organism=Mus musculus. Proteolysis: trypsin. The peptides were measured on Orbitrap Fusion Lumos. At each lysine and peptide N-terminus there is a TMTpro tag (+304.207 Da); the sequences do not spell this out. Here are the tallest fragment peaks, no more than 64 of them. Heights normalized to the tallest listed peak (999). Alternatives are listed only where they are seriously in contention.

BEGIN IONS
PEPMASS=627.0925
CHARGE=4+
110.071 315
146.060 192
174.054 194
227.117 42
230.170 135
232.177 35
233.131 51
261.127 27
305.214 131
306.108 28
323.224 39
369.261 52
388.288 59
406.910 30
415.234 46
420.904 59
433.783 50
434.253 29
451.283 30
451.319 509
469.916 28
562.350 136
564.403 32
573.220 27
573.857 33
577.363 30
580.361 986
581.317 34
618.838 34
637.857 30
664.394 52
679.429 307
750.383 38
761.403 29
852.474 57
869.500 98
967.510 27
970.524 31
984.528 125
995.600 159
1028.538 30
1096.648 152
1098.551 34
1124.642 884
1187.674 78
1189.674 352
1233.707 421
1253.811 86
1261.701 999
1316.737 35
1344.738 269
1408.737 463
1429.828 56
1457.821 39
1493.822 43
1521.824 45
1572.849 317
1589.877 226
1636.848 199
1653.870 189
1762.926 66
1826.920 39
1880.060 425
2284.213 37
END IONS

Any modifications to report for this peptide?
Yes, list oxidation on M6 and oxidation to kynurenine on W9.

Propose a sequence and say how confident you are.
KEEEHM[Oxidation]IDW[Trp->Kynurenin]VEK (confidence 0.85)

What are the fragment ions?
y1 451.319; y2 580.361; y3 679.429; y4 869.500; y5 984.528; b1^2 369.261; b2^2 433.783; b3 995.600; b4 1124.642; b5 1261.701; b6 1408.737; b7 1521.824; b8 1636.848; b9 1826.920; y2-18 562.350; y4-17 852.474; y5-17 967.510; b6-64 1344.738; b7-64 1457.821; b8-64 1572.849; b9-64 1762.926; a4 1096.648; a5 1233.707; a7 1493.822; int. M[Oxidation]I-28 233.131; int. M[Oxidation]I 261.127; int. DW[Trp->Kynurenin] 306.108; immonium H 110.071; cleaved tag 305.214